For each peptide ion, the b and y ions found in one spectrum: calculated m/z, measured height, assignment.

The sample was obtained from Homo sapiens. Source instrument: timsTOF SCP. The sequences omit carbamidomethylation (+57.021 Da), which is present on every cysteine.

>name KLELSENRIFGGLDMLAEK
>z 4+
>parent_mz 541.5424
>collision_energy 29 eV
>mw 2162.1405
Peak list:
(276.1554 44.8) <y(2)>, (347.1925 45.8) <y(3)>, (371.2289 39.1) <b(3)>, (460.2766 100.0) <y(4)>, (484.3130 3.0) <b(4)>
(485.7694 39.8) <b(8)^2>, (591.3171 54.5) <y(5)>, (615.8457 39.5) <b(10)^2>, (644.3564 24.1) <b(11)^2>, (672.8671 50.5) <b(12)^2>
(675.3659 36.8) <y(12)^2>, (700.3876 48.5) <b(6)>, (706.3440 21.4) <y(6)>, (729.4092 26.4) <b(13)^2>, (732.3874 15.1) <y(13)^2>
(786.9227 32.1) <b(14)^2>, (814.4305 31.8) <b(7)>, (819.4280 28.1) <y(7)>, (970.5316 22.7) <b(8)>

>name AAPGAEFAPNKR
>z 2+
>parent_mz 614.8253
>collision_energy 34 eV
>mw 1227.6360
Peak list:
(240.1343 27.3) <b(3)>, (297.1557 22.1) <b(4)>, (368.1928 40.8) <b(5)>, (497.2354 40.1) <b(6)>, (514.3096 100.0) <y(4)>
(585.3467 32.6) <y(5)>, (644.3038 29.6) <b(7)>, (732.4152 80.9) <y(6)>, (861.4577 52.4) <y(7)>, (932.4948 22.9) <y(8)>
(989.5163 89.9) <y(9)>, (1086.5691 27.3) <y(10)>, (1157.6062 21.0) <y(11)>

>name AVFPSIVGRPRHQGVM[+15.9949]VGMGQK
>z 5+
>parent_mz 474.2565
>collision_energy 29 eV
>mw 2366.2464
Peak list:
(332.1928 30.6) <y(3)>, (463.2333 28.8) <y(4)>, (520.2548 100.0) <y(5)>, (619.3232 68.5) <y(6)>, (714.4185 55.3) <b(7)>
(751.9206 46.6) <b(14)^2>, (771.4399 50.7) <b(8)>, (953.0175 29.2) <b(18)^2>

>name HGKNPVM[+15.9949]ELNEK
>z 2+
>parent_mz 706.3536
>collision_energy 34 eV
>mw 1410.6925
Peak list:
(323.1826 86.4) <b(3)>, (390.1983 100.0) <y(3)>, (437.2256 38.6) <b(4)>, (503.2824 91.7) <y(4)>, (633.3467 53.8) <b(6)>
(779.3604 34.8) <y(6)>, (975.4816 73.5) <y(8)>, (1022.5088 15.1) <b(9)>, (1089.5245 65.1) <y(9)>

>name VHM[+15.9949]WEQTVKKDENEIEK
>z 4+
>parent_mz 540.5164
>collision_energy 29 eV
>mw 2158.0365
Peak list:
(237.1346 53.4) <b(2)>, (276.1554 36.0) <y(2)>, (350.1496 52.8) <b(5)^2>, (384.1700 34.8) <b(3)>, (389.2395 32.6) <y(3)>
(502.7484 64.1) <y(8)^2>, (518.2820 27.0) <y(4)>, (566.7958 60.7) <y(9)^2>, (570.2493 50.6) <b(4)>, (616.3301 37.1) <y(10)^2>
(632.3250 37.1) <y(5)>, (666.8539 72.5) <y(11)^2>, (699.2919 39.3) <b(5)>, (730.8832 51.7) <y(12)^2>, (761.3676 52.8) <y(6)>
(827.3505 29.2) <b(6)>, (876.3945 19.7) <y(7)>, (888.4442 100.0) <y(14)^2>, (1004.4895 21.9) <y(8)>, (1132.5845 22.5) <y(9)>

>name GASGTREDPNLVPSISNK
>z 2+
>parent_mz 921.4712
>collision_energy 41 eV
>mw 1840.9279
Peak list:
(348.1877 90.3) <y(3)>, (461.2718 94.7) <y(4)>, (530.2681 58.8) <b(6)>, (548.3038 100.0) <y(5)>, (645.3566 87.7) <y(6)>
(744.4250 78.1) <y(7)>, (774.3376 72.8) <b(8)>, (1098.5175 59.7) <b(11)>, (1197.5858 29.8) <b(12)>

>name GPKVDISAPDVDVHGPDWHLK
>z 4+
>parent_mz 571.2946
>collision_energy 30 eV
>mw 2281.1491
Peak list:
(349.1976 98.1) <b(7)^2>, (397.2558 100.0) <y(3)>, (495.2512 89.6) <y(8)^2>, (497.2718 68.8) <b(5)>, (583.3351 92.4) <y(4)>
(602.2989 75.5) <y(10)^2>, (610.3559 62.3) <b(6)>, (697.3879 68.8) <b(7)>, (709.3466 49.0) <y(12)^2>, (744.3781 82.1) <b(15)^2>
(757.8730 94.3) <y(13)^2>, (793.3915 79.2) <y(14)^2>, (836.9075 98.1) <y(15)^2>, (852.4363 9.4) <y(7)>, (943.4576 45.3) <b(18)^2>

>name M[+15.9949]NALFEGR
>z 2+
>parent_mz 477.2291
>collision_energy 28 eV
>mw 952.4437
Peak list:
(232.1404 58.1) <y(2)>, (262.0856 31.2) <b(2)>, (333.1227 58.7) <b(3)>, (361.1830 33.4) <y(3)>, (446.2068 23.6) <b(4)>
(508.2514 100.0) <y(4)>, (593.2752 16.1) <b(5)>, (621.3355 55.8) <y(5)>, (692.3726 33.4) <y(6)>, (806.4155 20.7) <y(7)>